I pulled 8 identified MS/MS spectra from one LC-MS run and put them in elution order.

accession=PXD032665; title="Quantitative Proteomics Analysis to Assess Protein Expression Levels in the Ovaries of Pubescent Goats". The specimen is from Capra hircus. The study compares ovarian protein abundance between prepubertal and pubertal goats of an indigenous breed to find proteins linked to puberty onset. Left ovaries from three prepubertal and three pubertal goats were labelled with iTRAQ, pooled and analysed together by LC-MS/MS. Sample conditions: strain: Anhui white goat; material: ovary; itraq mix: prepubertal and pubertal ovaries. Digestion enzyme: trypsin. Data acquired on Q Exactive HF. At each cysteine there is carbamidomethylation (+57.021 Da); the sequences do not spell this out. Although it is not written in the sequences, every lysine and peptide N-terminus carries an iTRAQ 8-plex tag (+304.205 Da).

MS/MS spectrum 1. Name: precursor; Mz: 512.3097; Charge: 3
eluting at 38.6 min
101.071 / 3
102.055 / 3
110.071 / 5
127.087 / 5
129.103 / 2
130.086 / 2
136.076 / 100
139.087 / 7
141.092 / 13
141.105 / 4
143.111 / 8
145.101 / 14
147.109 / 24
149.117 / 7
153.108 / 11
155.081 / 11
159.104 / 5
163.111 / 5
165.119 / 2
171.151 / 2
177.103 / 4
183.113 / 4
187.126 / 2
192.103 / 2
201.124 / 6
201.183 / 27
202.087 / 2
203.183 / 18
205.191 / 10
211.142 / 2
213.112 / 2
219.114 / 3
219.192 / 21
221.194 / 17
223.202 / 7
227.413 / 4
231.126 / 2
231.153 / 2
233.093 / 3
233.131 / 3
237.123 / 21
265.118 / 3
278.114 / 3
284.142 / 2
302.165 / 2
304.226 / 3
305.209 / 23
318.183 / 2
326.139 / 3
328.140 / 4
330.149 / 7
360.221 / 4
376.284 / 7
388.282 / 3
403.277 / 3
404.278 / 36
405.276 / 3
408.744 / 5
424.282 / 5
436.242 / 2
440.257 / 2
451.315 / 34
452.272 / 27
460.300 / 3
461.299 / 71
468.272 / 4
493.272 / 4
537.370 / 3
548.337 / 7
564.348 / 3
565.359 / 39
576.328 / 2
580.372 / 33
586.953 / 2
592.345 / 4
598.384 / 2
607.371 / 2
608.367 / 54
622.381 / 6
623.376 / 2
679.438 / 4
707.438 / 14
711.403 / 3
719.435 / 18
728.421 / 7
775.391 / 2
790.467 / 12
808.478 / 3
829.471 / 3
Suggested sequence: FIPGPPGNK (confidence 90%)
Theoretical neutral mass: 1533.9129 Da
Identified fragments: [(565.359, "b2"), (451.315, "y1"), (452.272, "b1"), (305.209, "whole tag"), (719.435, "b4"), (548.337, "y2-NH3"), (622.381, "y3"), (424.282, "a1"), (408.744, "y5^2"), (360.221, "y4^2"), (537.370, "a2")]

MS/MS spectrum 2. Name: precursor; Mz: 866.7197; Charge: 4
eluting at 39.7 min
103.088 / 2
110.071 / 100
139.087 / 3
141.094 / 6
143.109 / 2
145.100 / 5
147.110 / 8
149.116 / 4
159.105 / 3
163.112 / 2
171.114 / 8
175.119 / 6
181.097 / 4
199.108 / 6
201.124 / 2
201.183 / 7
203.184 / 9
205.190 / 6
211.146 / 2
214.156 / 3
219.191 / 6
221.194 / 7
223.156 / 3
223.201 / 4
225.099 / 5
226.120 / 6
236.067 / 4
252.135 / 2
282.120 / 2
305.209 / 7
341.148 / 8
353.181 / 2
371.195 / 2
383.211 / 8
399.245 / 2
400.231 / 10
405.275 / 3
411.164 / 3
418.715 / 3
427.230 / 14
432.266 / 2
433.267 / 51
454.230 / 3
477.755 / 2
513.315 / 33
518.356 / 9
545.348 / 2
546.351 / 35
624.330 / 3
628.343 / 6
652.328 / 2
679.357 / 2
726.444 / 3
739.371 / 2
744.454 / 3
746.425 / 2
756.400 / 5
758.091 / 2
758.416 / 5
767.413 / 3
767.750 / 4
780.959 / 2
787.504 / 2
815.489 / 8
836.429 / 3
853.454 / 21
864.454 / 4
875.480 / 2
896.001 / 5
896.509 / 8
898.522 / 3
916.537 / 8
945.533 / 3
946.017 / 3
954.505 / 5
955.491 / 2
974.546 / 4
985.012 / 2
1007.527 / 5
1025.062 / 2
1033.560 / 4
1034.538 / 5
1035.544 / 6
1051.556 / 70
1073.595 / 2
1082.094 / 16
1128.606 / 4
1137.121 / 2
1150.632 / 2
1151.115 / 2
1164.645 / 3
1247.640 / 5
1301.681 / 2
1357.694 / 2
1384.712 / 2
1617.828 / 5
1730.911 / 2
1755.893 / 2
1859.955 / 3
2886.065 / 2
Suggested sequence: QLPTATPDKTEVTGDHIPTPQDLPQR (confidence 99%)
Theoretical neutral mass: 3462.8568 Da
Identified fragments: [(110.071, "immonium H"), (1051.556, "y9"), (433.267, "b1"), (546.351, "b2"), (513.315, "y4"), (853.454, "y7"), (1082.094, "b15^2"), (427.230, "y7^2"), (400.231, "y3"), (518.356, "a2"), (383.211, "y3-NH3"), (815.489, "b5"), (171.114, "int PT-CO"), (916.537, "b6"), (341.148, "int PQD"), (896.509, "b11^2 iso1"), (628.343, "y5"), (175.119, "y1"), (1035.544, "y9-NH3 iso1"), (226.120, "int PQ"), (199.108, "int PT"), (1034.538, "y9-NH3"), (896.001, "b11^2"), (756.400, "y6"), (954.505, "y8"), (1033.560, "y9-H2O"), (767.750, "b16^3 iso1"), (974.546, "int PDKTEV"), (181.097, "int PT-H2O"), (1128.606, "b8"), (744.454, "b4"), (945.533, "b12^2"), (726.444, "b4-H2O"), (405.275, "a1"), (418.715, "y7-NH3^2"), (454.230, "int PQDL"), (1164.645, "y10"), (411.164, "int TGDH"), (836.429, "y7-NH3"), (898.522, "b6-H2O"), (767.413, "b16^3"), (652.328, "int PTPQDL"), (780.959, "b9^2"), (1150.632, "b16^2"), (875.480, "int PDKTE"), (1073.595, "b15-NH3^2"), (1301.681, "y11"), (201.124, "int VT"), (477.755, "y8^2"), (211.146, "int LP"), (739.371, "y6-NH3"), (371.195, "int PTAT")]

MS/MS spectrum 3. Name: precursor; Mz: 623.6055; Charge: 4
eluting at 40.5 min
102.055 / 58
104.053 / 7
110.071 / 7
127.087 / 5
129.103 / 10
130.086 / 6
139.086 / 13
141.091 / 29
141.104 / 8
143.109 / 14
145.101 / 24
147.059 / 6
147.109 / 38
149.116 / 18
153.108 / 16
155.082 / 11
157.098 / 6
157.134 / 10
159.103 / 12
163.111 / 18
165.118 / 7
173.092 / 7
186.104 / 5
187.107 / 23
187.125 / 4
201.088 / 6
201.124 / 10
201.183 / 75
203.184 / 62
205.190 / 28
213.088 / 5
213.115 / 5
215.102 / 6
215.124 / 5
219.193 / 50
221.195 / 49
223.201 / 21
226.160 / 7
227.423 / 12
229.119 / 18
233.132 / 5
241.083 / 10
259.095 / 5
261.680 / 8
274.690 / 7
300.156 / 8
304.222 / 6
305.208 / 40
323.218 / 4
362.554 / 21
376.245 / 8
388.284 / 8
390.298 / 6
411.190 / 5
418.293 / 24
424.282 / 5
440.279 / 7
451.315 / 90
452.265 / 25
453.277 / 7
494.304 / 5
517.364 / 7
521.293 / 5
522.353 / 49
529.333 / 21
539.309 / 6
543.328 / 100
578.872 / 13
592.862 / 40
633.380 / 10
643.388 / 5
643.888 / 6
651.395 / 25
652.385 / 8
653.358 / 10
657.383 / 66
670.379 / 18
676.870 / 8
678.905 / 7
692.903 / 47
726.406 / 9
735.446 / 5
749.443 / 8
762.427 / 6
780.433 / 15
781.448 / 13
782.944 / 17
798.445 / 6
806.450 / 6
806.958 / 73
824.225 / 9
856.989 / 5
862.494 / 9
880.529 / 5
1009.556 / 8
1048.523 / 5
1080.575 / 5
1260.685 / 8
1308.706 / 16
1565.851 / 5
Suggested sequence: FSNKVEAIDVEEAK (confidence 99%)
Theoretical neutral mass: 2490.4098 Da
Identified fragments: [(543.328, "b4^2"), (451.315, "y1"), (806.958, "b9^2"), (657.383, "b6^2"), (102.055, "immonium E"), (522.353, "y2"), (692.903, "b7^2"), (305.208, "whole tag"), (592.862, "b5^2"), (651.395, "y3"), (780.433, "y4"), (633.380, "y3-H2O"), (653.358, "b3"), (300.156, "int VEA"), (261.680, "y2^2"), (749.443, "b8^2"), (226.160, "y1^2"), (539.309, "b2"), (762.427, "y4-H2O"), (798.445, "b9-NH3^2"), (424.282, "a1")]

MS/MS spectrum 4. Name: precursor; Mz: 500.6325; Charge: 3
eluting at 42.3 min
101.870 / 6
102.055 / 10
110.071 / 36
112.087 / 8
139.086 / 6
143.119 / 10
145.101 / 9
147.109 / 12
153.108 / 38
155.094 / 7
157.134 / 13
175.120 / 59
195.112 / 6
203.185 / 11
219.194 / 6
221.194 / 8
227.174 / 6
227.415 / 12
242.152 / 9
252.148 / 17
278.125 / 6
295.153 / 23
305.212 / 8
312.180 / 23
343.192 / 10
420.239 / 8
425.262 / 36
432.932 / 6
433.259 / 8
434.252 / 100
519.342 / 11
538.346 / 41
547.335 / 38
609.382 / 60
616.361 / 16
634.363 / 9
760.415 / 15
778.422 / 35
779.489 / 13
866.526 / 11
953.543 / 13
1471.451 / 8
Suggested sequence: ELSSGLALIHR (confidence 99%)
Theoretical neutral mass: 1498.8774 Da
Identified fragments: [(434.252, "b1"), (609.382, "y5"), (175.120, "y1"), (538.346, "y4"), (547.335, "b2"), (425.262, "y3"), (110.071, "immonium H"), (778.422, "b5"), (312.180, "y2"), (295.153, "y2-NH3"), (616.361, "b3-H2O"), (760.415, "b5-H2O"), (779.489, "y7"), (953.543, "y9"), (519.342, "a2"), (866.526, "y8"), (102.055, "immonium E"), (242.152, "int GLA"), (634.363, "b3"), (112.087, "immonium R-NH3"), (305.212, "whole tag"), (227.174, "int LI")]

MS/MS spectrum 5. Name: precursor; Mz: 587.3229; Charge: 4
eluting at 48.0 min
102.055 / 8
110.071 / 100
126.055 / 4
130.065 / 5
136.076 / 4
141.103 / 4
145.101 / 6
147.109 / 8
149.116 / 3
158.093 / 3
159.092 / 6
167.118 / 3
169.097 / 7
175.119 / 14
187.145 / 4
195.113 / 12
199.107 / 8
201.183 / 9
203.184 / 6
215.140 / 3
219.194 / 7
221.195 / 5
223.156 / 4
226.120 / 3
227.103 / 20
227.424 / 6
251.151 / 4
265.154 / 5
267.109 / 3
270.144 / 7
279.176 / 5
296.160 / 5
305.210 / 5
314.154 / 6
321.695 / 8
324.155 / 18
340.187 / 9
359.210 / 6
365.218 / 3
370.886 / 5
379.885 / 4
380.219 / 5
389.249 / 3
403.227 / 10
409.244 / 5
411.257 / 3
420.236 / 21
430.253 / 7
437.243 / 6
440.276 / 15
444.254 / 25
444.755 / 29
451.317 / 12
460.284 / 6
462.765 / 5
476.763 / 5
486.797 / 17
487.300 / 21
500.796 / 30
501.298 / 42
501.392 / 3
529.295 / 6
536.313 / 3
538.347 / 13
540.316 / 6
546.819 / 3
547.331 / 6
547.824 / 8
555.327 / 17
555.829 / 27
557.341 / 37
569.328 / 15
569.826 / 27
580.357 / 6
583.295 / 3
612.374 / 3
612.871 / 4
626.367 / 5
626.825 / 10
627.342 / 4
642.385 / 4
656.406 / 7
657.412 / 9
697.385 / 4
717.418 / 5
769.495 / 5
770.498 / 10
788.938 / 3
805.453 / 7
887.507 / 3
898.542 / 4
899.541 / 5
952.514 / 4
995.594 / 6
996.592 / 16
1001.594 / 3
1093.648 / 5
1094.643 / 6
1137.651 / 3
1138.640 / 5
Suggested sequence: SHIYFWNLEGGSLSK (confidence 99%)
Theoretical neutral mass: 2345.2629 Da
Identified fragments: [(110.071, "immonium H"), (538.347, "y2"), (451.317, "y1"), (403.227, "b4^2"), (626.825, "b7^2"), (547.824, "y8^2"), (102.055, "immonium E"), (321.695, "b3^2"), (805.453, "b4"), (529.295, "b2"), (1094.643, "y8"), (159.092, "immonium W"), (265.154, "b2^2"), (305.210, "whole tag"), (476.763, "b5^2"), (642.385, "b3"), (136.076, "immonium Y"), (952.514, "b5")]

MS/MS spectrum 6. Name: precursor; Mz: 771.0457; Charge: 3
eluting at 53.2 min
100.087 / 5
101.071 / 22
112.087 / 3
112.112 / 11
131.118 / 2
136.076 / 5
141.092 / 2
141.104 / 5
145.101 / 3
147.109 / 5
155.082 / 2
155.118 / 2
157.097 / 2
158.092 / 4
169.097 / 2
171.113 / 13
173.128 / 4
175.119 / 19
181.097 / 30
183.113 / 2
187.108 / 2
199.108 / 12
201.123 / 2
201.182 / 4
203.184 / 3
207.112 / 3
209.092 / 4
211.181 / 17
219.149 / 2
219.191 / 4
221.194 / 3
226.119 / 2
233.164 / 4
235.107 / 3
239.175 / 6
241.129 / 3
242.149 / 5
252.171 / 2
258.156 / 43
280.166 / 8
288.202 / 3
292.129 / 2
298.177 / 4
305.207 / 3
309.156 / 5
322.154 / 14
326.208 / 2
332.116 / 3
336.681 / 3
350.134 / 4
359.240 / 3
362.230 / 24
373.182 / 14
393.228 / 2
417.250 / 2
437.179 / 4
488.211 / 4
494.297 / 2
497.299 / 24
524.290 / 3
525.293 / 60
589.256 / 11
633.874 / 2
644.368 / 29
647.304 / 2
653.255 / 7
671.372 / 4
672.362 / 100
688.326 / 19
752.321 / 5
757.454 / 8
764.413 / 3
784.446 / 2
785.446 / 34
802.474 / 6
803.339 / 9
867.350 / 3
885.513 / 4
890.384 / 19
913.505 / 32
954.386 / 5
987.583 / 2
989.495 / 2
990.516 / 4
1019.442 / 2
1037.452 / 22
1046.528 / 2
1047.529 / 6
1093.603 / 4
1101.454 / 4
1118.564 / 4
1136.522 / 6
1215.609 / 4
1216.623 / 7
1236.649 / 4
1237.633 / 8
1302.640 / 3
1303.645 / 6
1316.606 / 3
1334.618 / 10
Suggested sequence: GYFIQPTVFSDVTDDM(+15.99)R (confidence 99%)
Theoretical neutral mass: 2310.1145 Da
Identified fragments: [(672.362, "b3"), (525.293, "b2"), (258.156, "y2-CH4SO"), (785.446, "b4"), (913.505, "b5"), (181.097, "int PT-H2O"), (644.368, "a3"), (497.299, "a2"), (362.230, "b1"), (101.071, "immonium Q"), (1037.452, "y9-CH4SO"), (890.384, "y8-CH4SO"), (175.119, "y1"), (688.326, "y6-CH4SO"), (373.182, "y3-CH4SO"), (322.154, "y2"), (171.113, "int PT-CO"), (199.108, "int PT"), (589.256, "y5-CH4SO"), (1334.618, "y12-CH4SO"), (757.454, "a4"), (280.166, "int PTV-H2O"), (653.255, "y5"), (1136.522, "y10-CH4SO"), (242.149, "int IQ"), (954.386, "y8"), (752.321, "y6"), (136.076, "immonium Y"), (350.134, "int FSD"), (173.128, "int TV-CO"), (158.092, "y1-NH3"), (1101.454, "y9"), (885.513, "a5"), (298.177, "int PTV"), (437.179, "y3"), (1093.603, "b7-H2O"), (488.211, "y4-CH4SO"), (112.087, "immonium R-NH3"), (867.350, "y7"), (235.107, "int FS"), (207.112, "int FS-CO"), (201.123, "int TV"), (226.119, "int QP"), (183.113, "int TV-H2O"), (647.304, "int PTVFSD")]

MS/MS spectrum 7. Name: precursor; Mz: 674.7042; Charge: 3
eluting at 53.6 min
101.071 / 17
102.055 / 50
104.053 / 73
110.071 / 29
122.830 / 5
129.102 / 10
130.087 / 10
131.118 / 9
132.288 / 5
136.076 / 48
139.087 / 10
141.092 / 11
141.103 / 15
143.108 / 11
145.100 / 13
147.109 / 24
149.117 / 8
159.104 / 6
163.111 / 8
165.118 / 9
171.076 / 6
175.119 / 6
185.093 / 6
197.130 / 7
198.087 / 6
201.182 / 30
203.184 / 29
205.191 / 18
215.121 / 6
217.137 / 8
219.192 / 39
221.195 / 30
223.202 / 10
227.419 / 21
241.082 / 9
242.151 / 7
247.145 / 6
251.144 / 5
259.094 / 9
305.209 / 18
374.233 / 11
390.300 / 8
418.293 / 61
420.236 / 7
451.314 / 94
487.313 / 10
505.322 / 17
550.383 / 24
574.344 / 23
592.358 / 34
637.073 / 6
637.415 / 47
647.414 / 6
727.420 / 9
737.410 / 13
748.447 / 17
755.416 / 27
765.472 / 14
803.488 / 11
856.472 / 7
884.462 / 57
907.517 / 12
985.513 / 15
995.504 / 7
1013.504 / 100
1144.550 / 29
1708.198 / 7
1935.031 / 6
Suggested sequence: LSSYEEMLQSVK (confidence 99%)
Theoretical neutral mass: 2021.0965 Da
Identified fragments: [(1013.504, "b6"), (451.314, "y1"), (104.053, "immonium M"), (418.293, "b1"), (884.462, "b5"), (102.055, "immonium E"), (136.076, "immonium Y"), (637.415, "y3"), (592.358, "b3"), (1144.550, "b7"), (755.416, "b4"), (550.383, "y2"), (574.344, "b3-H2O"), (305.209, "whole tag"), (505.322, "b2"), (748.447, "y4-NH3"), (101.071, "immonium Q"), (985.513, "a6"), (765.472, "y4"), (737.410, "b4-H2O"), (374.233, "y4-H2O^2"), (487.313, "b2-H2O"), (727.420, "a4"), (390.300, "a1"), (856.472, "a5"), (995.504, "b6-H2O")]

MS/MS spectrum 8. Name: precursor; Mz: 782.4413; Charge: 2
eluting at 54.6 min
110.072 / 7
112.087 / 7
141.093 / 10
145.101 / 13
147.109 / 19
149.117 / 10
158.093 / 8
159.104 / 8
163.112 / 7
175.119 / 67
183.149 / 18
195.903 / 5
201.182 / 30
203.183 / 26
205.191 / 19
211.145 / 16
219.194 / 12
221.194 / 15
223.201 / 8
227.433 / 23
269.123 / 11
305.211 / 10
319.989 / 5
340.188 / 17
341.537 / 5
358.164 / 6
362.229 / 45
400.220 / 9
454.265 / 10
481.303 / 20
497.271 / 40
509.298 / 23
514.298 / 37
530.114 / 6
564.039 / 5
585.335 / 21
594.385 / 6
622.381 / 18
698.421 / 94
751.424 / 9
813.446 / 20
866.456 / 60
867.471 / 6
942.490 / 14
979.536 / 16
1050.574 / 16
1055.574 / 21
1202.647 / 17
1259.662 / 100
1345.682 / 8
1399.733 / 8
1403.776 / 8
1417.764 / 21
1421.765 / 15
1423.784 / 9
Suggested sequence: GFLEDLAPLER (confidence 90%)
Theoretical neutral mass: 1562.8611 Da
Identified fragments: [(698.421, "y6"), (175.119, "y1"), (866.456, "b5"), (362.229, "b1"), (497.271, "y4-NH3"), (514.298, "y4"), (509.298, "b2"), (1055.574, "y9"), (585.335, "y5"), (481.303, "a2"), (813.446, "y7"), (622.381, "b3"), (183.149, "int PL-CO"), (340.188, "int PLE"), (1202.647, "y10"), (211.145, "int PL"), (1050.574, "b7"), (979.536, "b6"), (942.490, "y8"), (305.211, "whole tag"), (400.220, "y3-NH3"), (751.424, "b4"), (158.093, "y1-NH3"), (112.087, "immonium R-NH3"), (594.385, "a3")]